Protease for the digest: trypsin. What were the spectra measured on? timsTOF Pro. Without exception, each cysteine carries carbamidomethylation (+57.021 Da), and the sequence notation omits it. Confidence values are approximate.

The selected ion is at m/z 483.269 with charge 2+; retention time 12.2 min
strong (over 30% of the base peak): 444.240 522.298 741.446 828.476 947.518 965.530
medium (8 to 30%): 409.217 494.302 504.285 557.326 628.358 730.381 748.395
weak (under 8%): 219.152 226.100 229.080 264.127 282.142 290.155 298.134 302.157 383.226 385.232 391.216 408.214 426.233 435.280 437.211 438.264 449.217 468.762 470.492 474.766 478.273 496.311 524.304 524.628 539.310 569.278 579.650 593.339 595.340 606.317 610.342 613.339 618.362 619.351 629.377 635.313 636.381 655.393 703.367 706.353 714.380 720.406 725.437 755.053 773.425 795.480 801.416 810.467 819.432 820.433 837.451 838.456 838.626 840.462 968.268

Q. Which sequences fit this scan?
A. HSLALPEAK, near certain

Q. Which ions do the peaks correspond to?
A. 409.217 b4; 426.233 y4-H2O; 444.240 y4; 494.302 a5; 504.285 b5-H2O; 522.298 b5; 539.310 y5-H2O; 557.326 y5; 619.351 b6; 628.358 y6; 730.381 b7-H2O; 741.446 y7; 748.395 b7; 801.416 b8-H2O; 810.467 y8-H2O; 819.432 b8; 828.476 y8; 965.530 precursor

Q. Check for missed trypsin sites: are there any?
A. It has none.

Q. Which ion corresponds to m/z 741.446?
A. The ion y7 accounts for m/z 741.446: the last 7 residues (LALPEAK), charge 1+.